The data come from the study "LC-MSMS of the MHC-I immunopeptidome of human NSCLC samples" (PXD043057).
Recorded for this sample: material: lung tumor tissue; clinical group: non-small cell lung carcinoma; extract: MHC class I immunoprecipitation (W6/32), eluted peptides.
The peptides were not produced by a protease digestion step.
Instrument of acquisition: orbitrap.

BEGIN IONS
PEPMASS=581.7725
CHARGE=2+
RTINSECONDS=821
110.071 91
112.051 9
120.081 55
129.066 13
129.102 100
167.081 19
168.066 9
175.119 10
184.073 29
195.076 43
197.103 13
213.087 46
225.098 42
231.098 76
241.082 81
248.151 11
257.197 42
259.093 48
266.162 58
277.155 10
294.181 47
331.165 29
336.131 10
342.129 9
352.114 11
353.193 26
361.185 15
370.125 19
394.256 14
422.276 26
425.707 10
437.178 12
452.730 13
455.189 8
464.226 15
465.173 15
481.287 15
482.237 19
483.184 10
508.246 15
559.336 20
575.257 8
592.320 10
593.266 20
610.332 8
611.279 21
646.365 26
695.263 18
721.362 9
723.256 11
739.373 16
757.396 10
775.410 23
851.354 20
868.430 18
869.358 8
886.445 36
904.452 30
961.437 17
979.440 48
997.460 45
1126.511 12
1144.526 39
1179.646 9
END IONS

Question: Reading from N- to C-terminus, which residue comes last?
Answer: Phenylalanine, F.

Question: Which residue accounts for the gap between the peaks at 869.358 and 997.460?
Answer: The gap is 128.102, which matches lysine (K), residue mass 128.095.

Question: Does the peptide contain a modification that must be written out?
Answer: None to report.

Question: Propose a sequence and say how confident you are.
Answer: EEEESHKKF 0.99

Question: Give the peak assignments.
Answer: 110.07 immonium H, 120.08 immonium F, 197.10 int SH-CO, 225.10 int SH, 231.10 a2, 241.08 b2-H2O, 257.20 int KK, 259.09 b2, 266.16 int HK, 277.16 y2-NH3, 294.18 y2, 353.19 int SHK, 370.13 b3-H2O, 394.26 int HKK, 422.28 y3, 452.73 y7^2+, 481.29 int SHKK, 482.24 int ESHK, 483.18 int EESH, 508.25 y8-H2O^2+, 559.34 y4, 646.37 y5, 723.26 b6-H2O, 757.40 y6-H2O, 775.41 y6, 851.35 b7-H2O, 869.36 b7, 886.45 y7-H2O, 904.45 y7, 979.44 b8-H2O, 997.46 b8

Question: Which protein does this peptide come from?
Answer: SH3-containing GRB2-like protein 3-interacting protein 1 (SGIP1, Q9BQI5), residues 109 to 117.

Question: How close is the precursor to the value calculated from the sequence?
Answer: m/z (calc) = 581.7724; error = +0.2 ppm.